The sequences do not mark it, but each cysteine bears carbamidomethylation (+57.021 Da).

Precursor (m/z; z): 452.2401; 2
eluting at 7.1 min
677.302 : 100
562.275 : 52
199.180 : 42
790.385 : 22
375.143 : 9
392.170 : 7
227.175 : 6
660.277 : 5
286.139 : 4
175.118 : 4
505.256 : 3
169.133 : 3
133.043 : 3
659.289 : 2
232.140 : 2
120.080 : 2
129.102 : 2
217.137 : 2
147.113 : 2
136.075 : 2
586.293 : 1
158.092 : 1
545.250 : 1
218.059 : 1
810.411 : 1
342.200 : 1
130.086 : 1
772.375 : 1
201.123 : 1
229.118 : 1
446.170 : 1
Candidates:
- IIDGICGR, 0.99
PTMs: only the fixed ones | Elemental formula: C37H66N12O12S | Monoisotopic mass: 902.4644 Da | Precursor mass error: +1.4 ppm | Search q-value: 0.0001 | Order not shown by the fragments: none
Annotated peaks: 677.302 = y6, 562.275 = y5, 199.180 = a2, 790.385 = y7, 375.143 = y3-NH3, 392.170 = y3, 227.175 = b2, 660.277 = y6-NH3, 286.139 = internal IDG, 175.118 = y1, 505.256 = y4, 133.043 = Imm-C(cam), 659.289 = y6-H2O, 232.140 = y2, 158.092 = y1-NH3, 545.250 = y5-NH3, 218.059 = internal CG, 342.200 = b3, 772.375 = y7-H2O, 201.123 = internal ID-CO, 229.118 = internal ID, 446.170 = internal DGIC

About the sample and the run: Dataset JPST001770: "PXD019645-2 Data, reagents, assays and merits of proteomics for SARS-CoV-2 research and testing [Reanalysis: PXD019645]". Peptides were produced with trypsin as the protease. The instrument was Orbitrap Fusion Lumos.